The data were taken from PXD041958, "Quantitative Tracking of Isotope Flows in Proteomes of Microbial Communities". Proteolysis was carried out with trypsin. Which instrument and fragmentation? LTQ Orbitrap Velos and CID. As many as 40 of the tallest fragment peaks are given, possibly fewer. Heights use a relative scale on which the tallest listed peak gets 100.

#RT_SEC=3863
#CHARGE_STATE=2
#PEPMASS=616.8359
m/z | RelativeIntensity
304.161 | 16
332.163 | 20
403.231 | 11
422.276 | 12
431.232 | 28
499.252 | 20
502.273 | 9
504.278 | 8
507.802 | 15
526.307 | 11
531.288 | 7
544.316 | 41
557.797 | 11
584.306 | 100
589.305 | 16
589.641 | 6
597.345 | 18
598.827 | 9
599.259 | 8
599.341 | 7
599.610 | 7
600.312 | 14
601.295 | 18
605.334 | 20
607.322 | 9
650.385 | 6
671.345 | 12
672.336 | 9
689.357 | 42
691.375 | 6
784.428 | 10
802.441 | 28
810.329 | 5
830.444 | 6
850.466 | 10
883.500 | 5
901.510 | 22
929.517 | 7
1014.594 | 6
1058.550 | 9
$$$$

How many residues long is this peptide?
Residue count: 11.

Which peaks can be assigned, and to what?
304.16 [y(2)], 403.23 [y(3)], 504.28 [y(4)], 689.36 [y(6)], 802.44 [y(7)], 901.51 [y(8)], 1014.59 [y(9)], 507.80 [y(9)++], 332.16 [b(3)], 431.23 [b(4)], 544.32 [b(5)], 830.44 [b(8)], 929.52 [b(9)], 1058.55 [b(10)], 600.31 [y(5)-H2O], 601.30 [y(5)-NH3], 671.35 [y(6)-H2O], 672.34 [y(6)-NH3], 784.43 [y(7)-H2O], 883.50 [y(8)-H2O], 526.31 [b(5)-H2O], 597.35 [b(6)-H2O]

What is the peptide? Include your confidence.
* SMIVLANTVER - near certain, 99%

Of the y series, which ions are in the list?
y2, y3, y4, y6, y7, y8 and y9.

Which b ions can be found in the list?
b3, b4, b5, b8, b9 and b10.

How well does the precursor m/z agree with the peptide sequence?
Theory gives m/z 616.8370; the error is then -1.8 ppm.